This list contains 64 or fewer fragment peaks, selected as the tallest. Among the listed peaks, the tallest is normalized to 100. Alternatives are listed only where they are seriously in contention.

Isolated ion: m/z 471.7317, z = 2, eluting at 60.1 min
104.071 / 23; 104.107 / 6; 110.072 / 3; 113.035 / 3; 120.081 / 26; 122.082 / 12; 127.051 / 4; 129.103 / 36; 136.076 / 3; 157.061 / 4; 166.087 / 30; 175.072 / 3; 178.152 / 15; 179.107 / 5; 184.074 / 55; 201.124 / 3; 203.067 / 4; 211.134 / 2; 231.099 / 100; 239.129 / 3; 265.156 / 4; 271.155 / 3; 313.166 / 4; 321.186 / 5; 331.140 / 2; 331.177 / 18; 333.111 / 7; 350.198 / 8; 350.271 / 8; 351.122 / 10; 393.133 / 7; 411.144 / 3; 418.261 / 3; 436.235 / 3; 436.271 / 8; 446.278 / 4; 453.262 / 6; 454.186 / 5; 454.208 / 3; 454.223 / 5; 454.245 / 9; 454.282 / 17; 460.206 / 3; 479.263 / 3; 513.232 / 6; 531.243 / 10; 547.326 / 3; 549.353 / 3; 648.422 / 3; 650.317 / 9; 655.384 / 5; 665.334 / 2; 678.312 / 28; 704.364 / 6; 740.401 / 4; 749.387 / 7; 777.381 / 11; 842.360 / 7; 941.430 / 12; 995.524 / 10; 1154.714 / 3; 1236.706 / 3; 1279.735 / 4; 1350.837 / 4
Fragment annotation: y1+ at 166.09; y2+ at 265.16; y6+ at 740.40; b2+ at 203.07; b4+ at 460.21; b5+ at 531.24; b6+ at 678.31; b7+ at 777.38; b5-H2O+ at 513.23; a2+ at 175.07; a6+ at 650.32; a7+ at 749.39; int(KAFV) at 446.28; immonium F at 120.08
Sequence: SDEKAFVF (prob. 99%)
Modified residues: none | Precursor error: -0.6 ppm | Explained intensity: 24% | Bonds covered: 5 of 7 | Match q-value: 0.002 | From protein: UPF0547 protein C16orf87 (C16orf87, Q6PH81) | Taxon: Homo sapiens | Precursor neutral mass: 941.449 Da | Order not fixed by the main ion series: S1-D2, E3-K4

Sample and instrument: The material is from Homo sapiens. HLA class I complexes immunoprecipitated with W6/32 antibody, eluted with acetic acid, peptides separated on ProSwift RP-1S into two pooled fractions (even/odd), label-free, Orbitrap Fusion Lumos. Sample conditions: strain: HCT116; material: colon cancer cells. Keep in mind that nobody digested this sample with a protease before measuring it. The mass spectrometer used for acquisition was Orbitrap Fusion Lumos.